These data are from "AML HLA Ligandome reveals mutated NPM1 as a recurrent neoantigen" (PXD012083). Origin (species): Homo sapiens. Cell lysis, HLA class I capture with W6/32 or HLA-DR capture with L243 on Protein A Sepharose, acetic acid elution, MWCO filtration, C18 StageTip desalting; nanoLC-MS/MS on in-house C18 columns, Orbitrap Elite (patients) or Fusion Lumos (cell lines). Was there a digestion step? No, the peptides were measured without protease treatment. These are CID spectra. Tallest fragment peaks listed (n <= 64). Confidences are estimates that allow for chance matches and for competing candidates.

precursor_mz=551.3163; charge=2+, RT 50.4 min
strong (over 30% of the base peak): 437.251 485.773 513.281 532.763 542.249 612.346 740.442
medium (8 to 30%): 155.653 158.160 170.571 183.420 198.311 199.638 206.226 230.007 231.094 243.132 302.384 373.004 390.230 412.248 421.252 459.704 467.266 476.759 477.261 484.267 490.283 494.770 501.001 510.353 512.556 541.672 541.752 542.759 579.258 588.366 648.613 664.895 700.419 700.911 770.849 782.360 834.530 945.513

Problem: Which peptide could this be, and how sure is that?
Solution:
1. RINEVKTEI	0.99

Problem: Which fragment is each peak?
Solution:
490.283 y4
945.513 y8
513.281 b4
612.346 b5
740.442 b6
421.252 b7++
485.773 b8++
243.132 y2-H2O
412.248 b7-H2O++
476.759 b8-H2O++
477.261 b8-NH3++

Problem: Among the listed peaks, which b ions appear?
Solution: b4, b5, b6, b7 and b8.

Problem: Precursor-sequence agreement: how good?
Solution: We calculate m/z 551.3168, so the error is -0.8 ppm.

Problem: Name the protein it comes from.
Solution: Twinfilin-2 (TWF2, Q6IBS0), residues 158 to 166.